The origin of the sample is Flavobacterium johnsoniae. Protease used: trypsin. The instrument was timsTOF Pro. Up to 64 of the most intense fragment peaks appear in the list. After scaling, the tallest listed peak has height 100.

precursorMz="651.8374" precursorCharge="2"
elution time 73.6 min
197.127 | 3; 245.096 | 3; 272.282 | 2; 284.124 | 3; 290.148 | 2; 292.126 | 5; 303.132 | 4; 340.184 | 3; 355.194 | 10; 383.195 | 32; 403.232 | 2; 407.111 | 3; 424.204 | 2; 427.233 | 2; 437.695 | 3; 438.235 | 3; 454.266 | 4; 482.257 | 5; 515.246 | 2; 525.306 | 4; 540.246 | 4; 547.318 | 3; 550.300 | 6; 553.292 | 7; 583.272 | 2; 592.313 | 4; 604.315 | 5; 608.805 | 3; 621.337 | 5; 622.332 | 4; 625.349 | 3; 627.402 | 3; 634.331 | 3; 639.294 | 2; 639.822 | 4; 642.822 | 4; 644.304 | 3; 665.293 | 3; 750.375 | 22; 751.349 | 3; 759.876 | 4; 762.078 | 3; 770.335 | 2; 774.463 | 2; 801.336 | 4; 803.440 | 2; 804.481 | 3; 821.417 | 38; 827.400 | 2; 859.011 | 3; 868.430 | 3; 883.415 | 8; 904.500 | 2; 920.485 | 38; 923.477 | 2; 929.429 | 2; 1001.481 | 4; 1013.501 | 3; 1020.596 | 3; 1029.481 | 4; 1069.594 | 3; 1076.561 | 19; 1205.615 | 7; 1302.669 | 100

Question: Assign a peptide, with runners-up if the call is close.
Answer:
#1 PEGVVAEAFIDR - firm

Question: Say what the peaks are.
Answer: 1302.67 p, 920.49 y8, 821.42 y7, 383.20 b4, 750.38 y6, 1076.56 y10, 1205.62 y11, 553.29 b6, 550.30 y4, 621.34 y5, 604.32 y5-NH3, 482.26 b5, 454.27 a5, 525.31 a6, 284.12 b3, 290.15 y2, 403.23 y3